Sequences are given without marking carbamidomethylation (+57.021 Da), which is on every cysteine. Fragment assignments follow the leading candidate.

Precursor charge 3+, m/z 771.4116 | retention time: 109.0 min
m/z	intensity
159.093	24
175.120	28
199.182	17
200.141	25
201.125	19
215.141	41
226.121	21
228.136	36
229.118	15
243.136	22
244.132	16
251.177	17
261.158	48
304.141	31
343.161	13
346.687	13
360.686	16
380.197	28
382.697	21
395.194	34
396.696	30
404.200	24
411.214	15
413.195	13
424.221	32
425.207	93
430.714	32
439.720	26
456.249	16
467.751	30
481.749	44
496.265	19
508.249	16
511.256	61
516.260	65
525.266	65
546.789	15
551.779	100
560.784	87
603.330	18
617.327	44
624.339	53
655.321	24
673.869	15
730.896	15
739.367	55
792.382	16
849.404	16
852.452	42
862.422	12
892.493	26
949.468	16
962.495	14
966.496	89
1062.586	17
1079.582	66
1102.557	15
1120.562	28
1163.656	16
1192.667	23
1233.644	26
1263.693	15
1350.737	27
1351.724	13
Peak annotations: 200.141 = int. LN-CO, 201.125 = int. LS, 215.141 = a2, 228.136 = int. LN, 243.136 = b2, 244.132 = y2-NH3, 261.158 = y2, 343.161 = int. NLD, 380.197 = b3, 396.696 = b7++, 413.195 = int. HGAF, 424.221 = y3, 425.207 = b8++, 456.249 = int. LNLD, 481.749 = b9++, 511.256 = y4, 516.260 = b10-H2O++, 525.266 = b10++, 551.779 = b11-H2O++, 560.784 = b11++, 617.327 = b12++, 624.339 = y5, 655.321 = b6, 673.869 = b13++, 730.896 = b14++, 739.367 = y6, 792.382 = b7, 849.404 = b8, 852.452 = y7, 892.493 = b17-H2O++, 949.468 = y8-NH3, 962.495 = b9, 966.496 = y8, 1079.582 = y9, 1102.557 = b11-H2O, 1120.562 = b11, 1192.667 = y10, 1233.644 = b12, 1263.693 = y11, 1350.737 = y12
Candidates, best first:
- IEHGAFHGLSALLNLDLSYNK, 99%
Modified residues: none; Calculated monoisotopic mass: 2311.1961 Da; Mass error: +7.3 ppm; Explained intensity: 75%; Backbone bonds with an ion: 16 of 20; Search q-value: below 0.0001; Source protein: Uncharacterized protein (A0A8R1WG48); Order not fixed by the main ion series: I1-E2, G4-F6, N20-K21

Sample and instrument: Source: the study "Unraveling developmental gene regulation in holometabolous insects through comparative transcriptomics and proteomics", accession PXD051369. Origin (species): Bombyx mori. Recorded for this sample: material: whole animal; time: egg, freshly laid (white); stage: egg. The peptides result from digestion with trypsin. Instrument: Orbitrap Exploris 480, HCD.